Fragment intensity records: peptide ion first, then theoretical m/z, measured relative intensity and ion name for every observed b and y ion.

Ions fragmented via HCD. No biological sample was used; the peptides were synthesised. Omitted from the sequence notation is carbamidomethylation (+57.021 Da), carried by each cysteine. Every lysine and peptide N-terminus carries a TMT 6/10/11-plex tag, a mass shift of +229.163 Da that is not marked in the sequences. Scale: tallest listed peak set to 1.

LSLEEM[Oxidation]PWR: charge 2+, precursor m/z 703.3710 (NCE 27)
175.119;0.650 = y(1)
343.254;1.000 = b(1)
430.286;0.270 = b(2)
458.251;0.290 = y(3)
543.370;0.170 = b(3)
605.286;0.560 = y(4)
734.329;0.350 = y(5)
801.456;0.850 = b(5)
863.372;0.070 = y(6)
948.491;0.410 = b(6)
976.456;0.070 = y(7)
1063.488;0.310 = y(8)

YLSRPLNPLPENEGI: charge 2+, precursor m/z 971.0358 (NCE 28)
132.102;0.020 = y(1)
189.123;0.010 = y(2)
318.166;0.020 = y(3)
393.234;0.190 = b(1)
432.209;0.070 = y(4)
506.318;0.100 = b(2)
537.319;0.060 = b(7)++
585.845;0.070 = b(8)++
593.350;0.040 = b(3)
642.387;0.470 = b(9)++
658.304;0.990 = y(6)
690.914;0.070 = b(10)++
749.451;0.160 = b(4)
755.435;0.340 = b(11)++
771.388;0.020 = y(7)
812.456;0.260 = b(12)++
868.441;0.250 = y(8)
876.978;1.000 = b(13)++
905.488;0.310 = b(14)++
959.588;0.120 = b(6)
982.484;0.050 = y(9)
1073.630;0.290 = b(7)
1170.683;0.010 = b(8)
1192.621;0.060 = y(11)
1283.767;0.620 = b(9)
1435.754;0.060 = y(13)
1509.863;0.040 = b(11)
1548.838;0.080 = y(14)

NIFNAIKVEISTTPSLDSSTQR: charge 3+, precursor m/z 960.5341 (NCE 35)
175.119;0.250 = y(1)
303.178;0.050 = y(2)
344.213;0.430 = b(1)
404.225;0.030 = y(3)
457.297;0.310 = b(2)
491.257;0.040 = y(4)
495.746;0.030 = y(9)++
578.289;1.000 = y(5)
604.366;0.160 = b(3)
630.397;0.590 = b(7)++
679.932;0.390 = b(8)++
693.316;0.080 = y(6)
718.409;0.210 = b(4)
744.453;1.000 = b(9)++
789.446;0.280 = b(5)
800.995;0.370 = b(10)++
806.400;0.030 = y(7)
844.511;0.260 = b(11)++
893.432;0.070 = y(8)
895.035;0.170 = b(12)++
902.530;0.240 = b(6)
945.559;0.290 = b(13)++
989.536;0.160 = y(16)++
990.485;0.660 = y(9)
1037.601;0.070 = b(15)++
1046.078;0.080 = y(17)++
1081.597;0.070 = y(18)++
1091.533;0.210 = y(10)
1138.618;0.120 = y(19)++
1151.657;0.190 = b(17)++
1192.580;0.180 = y(11)
1195.173;0.030 = b(18)++
1212.153;0.180 = y(20)++
1259.788;0.050 = b(7)
1268.695;0.090 = y(21)++
1279.612;0.430 = y(12)
1353.242;0.090 = b(21)++
1392.697;0.240 = y(13)
1487.899;0.030 = b(9)
1521.739;0.170 = y(14)
1620.807;0.100 = y(15)

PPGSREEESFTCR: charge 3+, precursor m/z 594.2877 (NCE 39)
175.119;1.000 = y(1)
327.223;0.090 = b(1)
335.150;0.150 = y(2)
362.719;0.200 = b(5)++
427.240;0.090 = b(6)++
436.197;0.250 = y(3)
481.297;0.250 = b(3)
491.761;0.210 = b(7)++
556.283;0.280 = b(8)++
568.329;0.190 = b(4)
583.266;0.210 = y(4)
599.799;0.470 = b(9)++
650.783;0.050 = y(10)++
670.298;0.650 = y(5)
673.333;0.290 = b(10)++
679.294;0.070 = y(11)++
723.857;0.220 = b(11)++
727.820;0.400 = y(12)++
799.340;0.390 = y(6)
803.872;0.450 = b(12)++
928.383;0.160 = y(7)
982.516;0.060 = b(7)
1057.426;0.140 = y(8)

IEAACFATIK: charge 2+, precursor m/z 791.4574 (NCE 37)
343.254;0.570 = b(1)
376.276;1.000 = y(1)
472.297;0.930 = b(2)
489.360;0.380 = y(2)
543.334;0.580 = b(3)
590.407;0.430 = y(3)
614.371;0.480 = b(4)
661.445;0.310 = y(4)
774.402;0.510 = b(5)
808.513;0.190 = y(5)
921.470;0.310 = b(6)
968.544;0.200 = y(6)
992.507;0.320 = b(7)
1039.581;0.150 = y(7)
1093.555;0.230 = b(8)
1110.618;0.140 = y(8)
1206.639;0.060 = b(9)
1239.661;0.180 = y(9)

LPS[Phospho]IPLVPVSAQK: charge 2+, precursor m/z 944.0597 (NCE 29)
343.254;1.000 = b(1)
376.276;0.100 = y(1)
440.307;0.030 = b(2)
504.334;0.050 = y(2)
575.371;0.030 = y(3)
584.369;0.030 = y(9)++
607.305;0.030 = b(3)
662.403;0.100 = y(4)
720.389;0.060 = b(4)
772.936;0.040 = y(12)++
858.525;0.580 = y(6)
930.526;0.020 = b(6)
957.593;0.060 = y(7)
1029.595;0.100 = b(7)
1167.730;0.530 = y(9)
1280.814;0.090 = y(10)
1544.865;0.100 = y(12)

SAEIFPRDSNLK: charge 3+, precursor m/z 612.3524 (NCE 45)
317.202;0.150 = b(1)
376.276;0.250 = y(1)
388.239;0.180 = b(2)
489.360;0.110 = y(2)
515.798;0.020 = b(7)++
517.282;1.000 = b(3)
529.811;0.020 = y(7)++
573.311;0.020 = b(8)++
603.403;0.060 = y(3)
630.366;0.400 = b(4)
659.888;0.040 = y(9)++
673.849;0.020 = b(10)++
690.435;0.110 = y(4)
724.409;0.010 = y(10)++
777.434;0.190 = b(5)
805.462;0.080 = y(5)
1058.616;0.010 = y(7)
1145.615;0.010 = b(8)

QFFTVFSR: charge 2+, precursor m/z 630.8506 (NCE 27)
175.119;0.830 = y(1)
262.151;0.110 = y(2)
358.229;1.000 = b(1)
409.219;0.130 = y(3)
505.297;0.290 = b(2)
508.288;0.040 = y(4)
609.336;0.620 = y(5)
652.366;0.210 = b(3)
753.413;0.230 = b(4)
756.404;0.220 = y(6)
852.482;0.460 = b(5)
903.472;0.440 = y(7)
999.550;0.230 = b(6)
1086.582;0.200 = b(7)

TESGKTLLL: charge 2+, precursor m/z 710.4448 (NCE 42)
132.102;0.020 = y(1)
245.186;0.060 = y(2)
331.218;0.450 = b(1)
460.260;0.590 = b(2)
481.290;0.330 = b(5)++
531.813;1.000 = b(6)++
547.292;0.250 = b(3)
588.355;0.870 = b(7)++
604.314;0.190 = b(4)
644.897;0.340 = b(8)++
816.576;0.050 = y(5)
873.597;0.070 = y(6)
960.629;0.140 = y(7)
1062.620;0.010 = b(6)
1089.672;0.120 = y(8)

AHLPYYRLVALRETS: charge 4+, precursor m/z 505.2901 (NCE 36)
207.098;0.010 = y(2)
219.637;0.190 = b(2)++
276.179;0.020 = b(3)++
301.207;0.250 = b(1)
438.266;1.000 = b(2)
489.937;0.120 = y(12)+++
492.241;0.010 = y(4)
551.350;0.090 = b(3)
604.343;0.130 = y(10)++
676.362;0.060 = y(6)
685.875;0.280 = y(11)++
734.401;0.750 = y(12)++
775.431;0.020 = y(7)
790.943;0.020 = y(13)++
888.515;0.020 = y(8)

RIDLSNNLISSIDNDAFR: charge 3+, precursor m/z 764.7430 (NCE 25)
175.119;0.040 = y(1)
307.695;0.190 = b(3)++
322.187;0.010 = y(2)
364.237;0.020 = b(4)++
393.224;0.140 = y(3)
407.753;0.010 = b(5)++
425.706;0.010 = y(7)++
464.774;0.040 = b(6)++
512.738;0.020 = y(9)++
521.796;0.340 = b(7)++
569.280;0.030 = y(10)++
578.338;1.000 = b(8)++
614.382;0.020 = b(3)
622.294;0.140 = y(5)
634.880;0.880 = b(9)++
678.396;0.250 = b(10)++
721.912;0.110 = b(11)++
737.321;0.200 = y(6)
778.454;0.070 = b(12)++
835.967;0.190 = b(13)++
850.405;0.090 = y(7)
892.989;0.020 = b(14)++
928.541;0.020 = b(6)
937.437;0.180 = y(8)
950.502;0.150 = b(15)++
986.021;0.030 = b(16)++
1024.469;0.650 = y(9)
1042.584;0.040 = b(7)
1059.555;0.020 = b(17)++
1137.553;0.250 = y(10)
1155.668;0.070 = b(8)
1250.638;0.020 = y(11)
1268.752;0.020 = b(9)
1678.839;0.030 = y(15)

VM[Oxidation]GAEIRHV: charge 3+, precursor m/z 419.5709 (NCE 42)
118.086;0.060 = y(1)
255.145;0.260 = y(2)
262.669;0.040 = y(4)++
327.190;0.010 = y(5)++
329.239;1.000 = b(1)
362.709;0.010 = y(6)++
411.246;0.140 = y(3)
476.274;0.160 = b(2)
501.784;0.010 = b(7)++
524.330;0.250 = y(4)
533.295;0.260 = b(3)
604.333;0.030 = b(4)
653.373;0.160 = y(5)
724.410;0.030 = y(6)
733.375;0.020 = b(5)
781.432;0.050 = y(7)

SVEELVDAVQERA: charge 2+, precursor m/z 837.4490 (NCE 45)
246.156;0.340 = y(2)
317.202;0.810 = b(1)
375.199;0.090 = y(3)
416.271;0.300 = b(2)
503.257;0.070 = y(4)
545.313;0.460 = b(3)
602.326;0.460 = y(5)
673.363;0.590 = y(6)
674.356;1.000 = b(4)
787.440;0.360 = b(5)
886.508;0.050 = b(6)
1000.542;0.050 = y(9)
1001.535;0.270 = b(7)
1072.572;0.050 = b(8)
1129.585;0.020 = y(10)
1258.627;0.010 = y(11)